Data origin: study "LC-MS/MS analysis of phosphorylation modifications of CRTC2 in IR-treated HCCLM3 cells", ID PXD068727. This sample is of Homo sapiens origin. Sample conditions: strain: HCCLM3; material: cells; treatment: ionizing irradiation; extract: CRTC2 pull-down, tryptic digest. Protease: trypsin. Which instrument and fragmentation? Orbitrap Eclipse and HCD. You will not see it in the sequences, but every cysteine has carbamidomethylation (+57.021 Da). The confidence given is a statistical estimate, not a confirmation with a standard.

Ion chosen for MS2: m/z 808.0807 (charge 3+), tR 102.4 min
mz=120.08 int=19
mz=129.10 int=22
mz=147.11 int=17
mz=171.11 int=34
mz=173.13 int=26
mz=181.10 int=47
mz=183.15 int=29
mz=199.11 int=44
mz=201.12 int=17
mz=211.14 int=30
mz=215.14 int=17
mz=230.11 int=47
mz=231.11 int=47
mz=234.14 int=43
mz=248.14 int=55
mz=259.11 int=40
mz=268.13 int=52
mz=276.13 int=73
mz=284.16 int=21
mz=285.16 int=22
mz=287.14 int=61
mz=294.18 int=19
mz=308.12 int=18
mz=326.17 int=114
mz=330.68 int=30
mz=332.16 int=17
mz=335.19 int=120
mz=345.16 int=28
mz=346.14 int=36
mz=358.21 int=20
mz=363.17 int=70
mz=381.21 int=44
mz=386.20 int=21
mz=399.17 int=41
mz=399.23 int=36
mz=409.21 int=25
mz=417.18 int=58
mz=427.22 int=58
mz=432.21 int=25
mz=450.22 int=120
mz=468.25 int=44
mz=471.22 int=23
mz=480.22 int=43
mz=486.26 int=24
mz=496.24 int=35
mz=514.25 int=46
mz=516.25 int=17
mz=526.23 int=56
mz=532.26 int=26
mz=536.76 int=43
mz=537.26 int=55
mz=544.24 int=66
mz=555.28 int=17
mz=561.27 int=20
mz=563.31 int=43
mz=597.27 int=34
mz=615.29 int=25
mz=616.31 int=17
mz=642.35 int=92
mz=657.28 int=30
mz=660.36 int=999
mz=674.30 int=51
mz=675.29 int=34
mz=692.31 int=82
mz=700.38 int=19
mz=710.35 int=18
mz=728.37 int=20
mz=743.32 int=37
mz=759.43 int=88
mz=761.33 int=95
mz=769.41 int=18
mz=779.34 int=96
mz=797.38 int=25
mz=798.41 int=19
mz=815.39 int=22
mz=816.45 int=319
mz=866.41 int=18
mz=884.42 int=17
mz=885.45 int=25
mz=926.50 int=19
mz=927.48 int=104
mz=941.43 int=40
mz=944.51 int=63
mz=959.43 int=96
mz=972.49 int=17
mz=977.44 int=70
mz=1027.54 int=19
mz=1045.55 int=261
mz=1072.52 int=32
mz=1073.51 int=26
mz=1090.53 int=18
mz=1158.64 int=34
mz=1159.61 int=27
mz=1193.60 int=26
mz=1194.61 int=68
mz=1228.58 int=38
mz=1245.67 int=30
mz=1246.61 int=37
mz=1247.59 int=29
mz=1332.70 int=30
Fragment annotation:
mz,ion
147.11,y1
234.14,y2
335.19,y3
450.22,y4
563.31,y5
660.36,y6
330.68,y6++
759.43,y7
816.45,y8
944.51,y9
1045.55,y10
1158.64,y11
1245.67,y12
1332.70,y13
276.13,b2
363.17,b3
561.27,b5
692.31,b6
779.34,b7
977.44,b9
1090.53,b10
129.10,y1-H2O
432.21,y4-H2O
642.35,y6-H2O
926.50,y9-H2O
927.48,y9-NH3
1027.54,y10-H2O
259.11,b2-NH3
345.16,b3-H2O
346.14,b3-NH3
544.24,b5-NH3
674.30,b6-H2O
761.33,b7-H2O
959.43,b9-H2O
1072.52,b10-H2O
248.14,a2
171.11,PT-CO internal
173.13,LS-CO internal
181.10,PT-H2O internal
183.15,PL-CO internal
199.11,PT internal
201.12,LS internal
211.14,PL internal
215.14,TL internal
230.11,TQ internal
285.16,QGV internal
287.14,TQG internal
326.17,PLD internal
332.16,FSP internal
386.20,TQGV internal
399.23,SPTL internal
417.18,SPTM internal
427.22,PLDT internal
486.26,PTLSS internal
514.25,PLDTS internal
120.08,imm F
Proposed peptide: QFSPTMSPTLSSITQGVPLDTSK (very high)
Elemental formula: C105H172N26O37S
Calculated mass: 2421.2097 Da
Precursor mass error: +4.3 ppm
Bond coverage: 19 of 22
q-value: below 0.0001
Source protein: CREB-regulated transcription coactivator 2 (CRTC2, Q53ET0)
Species: Homo sapiens
Precursor neutral mass: 2421.220 Da
Order not fixed by the main ion series: Q1-F2, P4-T5, P8-T9